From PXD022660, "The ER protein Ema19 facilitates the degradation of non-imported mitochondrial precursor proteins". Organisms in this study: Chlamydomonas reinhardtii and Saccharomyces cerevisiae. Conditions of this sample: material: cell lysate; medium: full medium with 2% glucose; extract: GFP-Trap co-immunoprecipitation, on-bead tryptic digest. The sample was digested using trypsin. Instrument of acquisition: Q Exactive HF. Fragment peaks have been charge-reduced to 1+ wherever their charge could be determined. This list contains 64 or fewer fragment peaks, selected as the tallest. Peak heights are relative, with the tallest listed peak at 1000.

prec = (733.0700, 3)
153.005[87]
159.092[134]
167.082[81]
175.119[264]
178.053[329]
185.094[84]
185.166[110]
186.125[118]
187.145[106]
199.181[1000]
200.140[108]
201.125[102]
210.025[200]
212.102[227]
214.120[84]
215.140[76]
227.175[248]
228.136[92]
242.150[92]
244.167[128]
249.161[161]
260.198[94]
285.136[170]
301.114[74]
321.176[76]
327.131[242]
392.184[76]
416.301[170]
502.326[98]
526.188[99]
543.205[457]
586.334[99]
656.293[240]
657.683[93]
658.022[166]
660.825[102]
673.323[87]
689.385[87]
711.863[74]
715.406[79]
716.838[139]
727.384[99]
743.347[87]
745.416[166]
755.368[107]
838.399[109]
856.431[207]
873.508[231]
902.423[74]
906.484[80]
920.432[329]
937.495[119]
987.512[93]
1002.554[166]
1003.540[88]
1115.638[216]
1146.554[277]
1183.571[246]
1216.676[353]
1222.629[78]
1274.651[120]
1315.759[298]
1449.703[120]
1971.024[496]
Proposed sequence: IIPNDTDIVTLEKQDELIK
Match confidence: 99%
Molecular formula: C97H165N23O34; Calculated mass: 2196.1889 Da; Precursor mass error: -0.3 ppm; Bond coverage: 11 of 18; Species: Saccharomyces cerevisiae; Precursor neutral mass: 2196.188 Da
Identified fragments: 187.145 -> y3++; 199.181 -> a2; 227.175 -> b2; 260.198 -> y2; 327.131 -> PND internal; 502.326 -> y4; 543.205 -> PNDTD internal; 656.293 -> PNDTDI internal; 657.683 -> y17+++; 658.022 -> y17+++ M+1; 745.416 -> y6; 873.508 -> y7; 937.495 -> y16++; 1002.554 -> y8; 1115.638 -> y9; 1216.676 -> y10; 1315.759 -> y11; 1971.024 -> y17